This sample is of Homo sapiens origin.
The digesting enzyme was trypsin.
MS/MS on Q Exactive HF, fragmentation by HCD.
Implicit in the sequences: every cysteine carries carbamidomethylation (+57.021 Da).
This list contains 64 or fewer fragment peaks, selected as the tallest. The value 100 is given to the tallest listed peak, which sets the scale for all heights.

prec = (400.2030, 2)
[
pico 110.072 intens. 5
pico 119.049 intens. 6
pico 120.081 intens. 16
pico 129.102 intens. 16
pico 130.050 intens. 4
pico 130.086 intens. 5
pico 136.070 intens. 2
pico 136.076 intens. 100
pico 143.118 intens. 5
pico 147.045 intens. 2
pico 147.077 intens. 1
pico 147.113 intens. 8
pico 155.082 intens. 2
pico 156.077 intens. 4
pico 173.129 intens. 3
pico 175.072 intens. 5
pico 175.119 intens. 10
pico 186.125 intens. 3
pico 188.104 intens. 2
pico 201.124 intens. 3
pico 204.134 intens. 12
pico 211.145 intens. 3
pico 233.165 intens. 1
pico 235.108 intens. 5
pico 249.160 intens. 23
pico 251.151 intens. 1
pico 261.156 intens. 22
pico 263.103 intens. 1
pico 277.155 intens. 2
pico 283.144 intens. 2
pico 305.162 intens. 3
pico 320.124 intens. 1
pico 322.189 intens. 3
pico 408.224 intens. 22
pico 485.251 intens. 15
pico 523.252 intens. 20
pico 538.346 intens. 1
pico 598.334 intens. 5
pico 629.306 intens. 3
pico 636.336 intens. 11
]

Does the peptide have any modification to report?
None to report.

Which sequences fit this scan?
YLDFGGK
Chance of being right: 0.98

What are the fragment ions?
F immonium 120.08 | y1-H2O 129.10 | y1-NH3 130.09 | Y immonium 136.08 | y1 147.11 | y2-H2O 186.13 | y2 204.13 | int(DF-CO) 235.11 | a2 249.16 | y3 261.16 | int(DF) 263.10 | b2 277.16 | int(DFG) 320.12 | y4 408.22 | y5 523.25 | y6 636.34

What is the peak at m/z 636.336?
m/z 636.336 represents y6, namely the last 6 residues (LDFGGK), charge 1+.

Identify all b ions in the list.
b2.